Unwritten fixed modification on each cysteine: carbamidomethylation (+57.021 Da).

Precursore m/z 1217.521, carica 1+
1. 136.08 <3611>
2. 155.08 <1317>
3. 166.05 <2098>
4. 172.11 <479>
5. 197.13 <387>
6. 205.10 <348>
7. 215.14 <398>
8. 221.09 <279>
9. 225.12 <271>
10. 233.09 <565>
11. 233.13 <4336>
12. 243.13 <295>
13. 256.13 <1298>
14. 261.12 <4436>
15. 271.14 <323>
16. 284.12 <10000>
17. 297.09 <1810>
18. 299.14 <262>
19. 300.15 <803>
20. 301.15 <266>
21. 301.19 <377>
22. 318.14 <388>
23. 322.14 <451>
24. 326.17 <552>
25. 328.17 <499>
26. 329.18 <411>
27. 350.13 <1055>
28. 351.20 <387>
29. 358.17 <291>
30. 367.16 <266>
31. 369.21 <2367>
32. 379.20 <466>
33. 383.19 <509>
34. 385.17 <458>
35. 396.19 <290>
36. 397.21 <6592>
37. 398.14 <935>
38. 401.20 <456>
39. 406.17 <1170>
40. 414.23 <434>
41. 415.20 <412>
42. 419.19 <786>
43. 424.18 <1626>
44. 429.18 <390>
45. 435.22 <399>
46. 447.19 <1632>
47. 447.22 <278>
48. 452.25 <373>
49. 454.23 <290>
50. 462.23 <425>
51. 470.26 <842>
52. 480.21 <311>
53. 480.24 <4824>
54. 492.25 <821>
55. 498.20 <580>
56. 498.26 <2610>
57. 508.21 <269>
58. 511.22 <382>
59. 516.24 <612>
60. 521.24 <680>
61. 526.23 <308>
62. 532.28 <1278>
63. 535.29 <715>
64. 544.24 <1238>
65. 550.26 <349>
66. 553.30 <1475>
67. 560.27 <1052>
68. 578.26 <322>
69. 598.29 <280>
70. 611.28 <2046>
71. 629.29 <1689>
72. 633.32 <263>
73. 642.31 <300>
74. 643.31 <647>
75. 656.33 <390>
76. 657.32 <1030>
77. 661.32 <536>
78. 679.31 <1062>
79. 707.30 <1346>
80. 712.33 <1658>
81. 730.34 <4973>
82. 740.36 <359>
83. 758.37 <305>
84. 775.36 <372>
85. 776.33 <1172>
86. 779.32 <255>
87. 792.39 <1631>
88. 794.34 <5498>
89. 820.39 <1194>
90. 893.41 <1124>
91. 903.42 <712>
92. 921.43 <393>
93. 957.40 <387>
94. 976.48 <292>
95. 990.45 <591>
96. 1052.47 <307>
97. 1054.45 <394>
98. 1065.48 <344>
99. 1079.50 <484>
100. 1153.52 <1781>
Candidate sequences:
  YPYPGELTMM[Oxidation] [98%]
Calculated monoisotopic mass: 1216.5144 Da; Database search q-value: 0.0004; From protein: PR domain zinc finger protein 1 (PRDM1, O75626); Residues: 210-219; Measured neutral mass: 1216.514 Da; Order not shown by the fragments: none
Ion assignments:
| m/z | ion |
|---|---|
| 136.08 | Imm-Y |
| 166.05 | y1 |
| 233.09 | y2-CH4SO |
| 233.13 | a2 |
| 261.12 | b2 |
| 284.12 | internal PGE |
| 297.09 | y2 |
| 300.15 | internal GEL |
| 318.14 | internal YPG |
| 358.17 | internal PYP |
| 396.19 | a3 |
| 397.21 | internal PGEL |
| 398.14 | y3 |
| 401.20 | internal GELT |
| 415.20 | internal PYPG |
| 424.18 | b3 |
| 447.19 | internal YPGE |
| 498.26 | internal PGELT |
| 511.22 | y4 |
| 521.24 | b4 |
| 544.24 | internal PYPGE |
| 550.26 | a5 |
| 578.26 | b5 |
| 657.32 | internal PYPGEL |
| 679.31 | a6 |
| 707.30 | b6 |
| 730.34 | y7-CH4SO |
| 776.33 | y7-H2O |
| 792.39 | a7 |
| 794.34 | y7 |
| 820.39 | b7 |
| 893.41 | y8-CH4SO |
| 903.42 | b8-H2O |
| 921.43 | b8 |
| 957.40 | y8 |
| 990.45 | y9-CH4SO |
| 1052.47 | b9 |
| 1054.45 | y9 |
| 1153.52 | prec-CH4SO |

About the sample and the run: Sample conditions: organism: Homo sapiens infected with Mycobacterium bovis BCG; strain: THP-1; material: macrophage-like cells (PMA-differentiated); treatment: infection with BCG-GFP; extract: HLA class I-bound peptides (W6/32 immunoprecipitation); fraction: pooled odd HPLC fractions. Sample preparation did not include digestion with a protease. Spectra were acquired on Orbitrap Fusion Lumos.